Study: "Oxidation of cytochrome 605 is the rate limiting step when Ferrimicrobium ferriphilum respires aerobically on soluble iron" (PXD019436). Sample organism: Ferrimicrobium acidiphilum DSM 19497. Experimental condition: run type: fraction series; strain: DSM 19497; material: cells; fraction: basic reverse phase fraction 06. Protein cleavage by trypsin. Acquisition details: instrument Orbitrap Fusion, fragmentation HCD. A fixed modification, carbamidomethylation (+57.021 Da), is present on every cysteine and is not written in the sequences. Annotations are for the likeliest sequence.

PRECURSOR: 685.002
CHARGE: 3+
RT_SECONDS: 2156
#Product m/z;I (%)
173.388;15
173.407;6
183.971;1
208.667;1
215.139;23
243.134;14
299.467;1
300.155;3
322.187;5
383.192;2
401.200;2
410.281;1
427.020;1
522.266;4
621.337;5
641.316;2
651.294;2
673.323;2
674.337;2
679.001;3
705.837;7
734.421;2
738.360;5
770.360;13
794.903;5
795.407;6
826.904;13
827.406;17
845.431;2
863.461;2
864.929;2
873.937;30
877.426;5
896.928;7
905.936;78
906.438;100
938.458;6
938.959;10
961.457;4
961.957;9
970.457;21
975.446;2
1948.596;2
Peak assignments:
y2 322.19
y4 522.27
y5 621.34
y6 734.42
y7 863.46
y10^2+ 641.32
y11^2+ 705.84
y12^2+ 770.36
y13^2+ 826.90
y14^2+ 877.43
y15^2+ 905.94
y16^2+ 970.46
b2 243.13
b3 300.16
b4 401.20
y8-17 961.46
y12-64^2+ 738.36
y13-64^2+ 794.90
y14-64^2+ 845.43
y15-64^2+ 873.94
y15-18^2+ 896.93
y16-64^2+ 938.46
b4-18 383.19
b11-18^2+ 651.29
a2 215.14
precursor-18^3+ 679.00
y13-64^2+ M+1 795.41
y13^2+ M+1 827.41
y15^2+ M+1 906.44
y16-64^2+ M+1 938.96
Match: LEGTLEEM[Oxidation]RDELVAEFR (confident, 99%)
Monoisotopic mass: 2051.9834 Da | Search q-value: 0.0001 | Measured neutral mass: 2051.984 Da | Residues the ladder does not order: M8-D10, A14-E15, F16-R17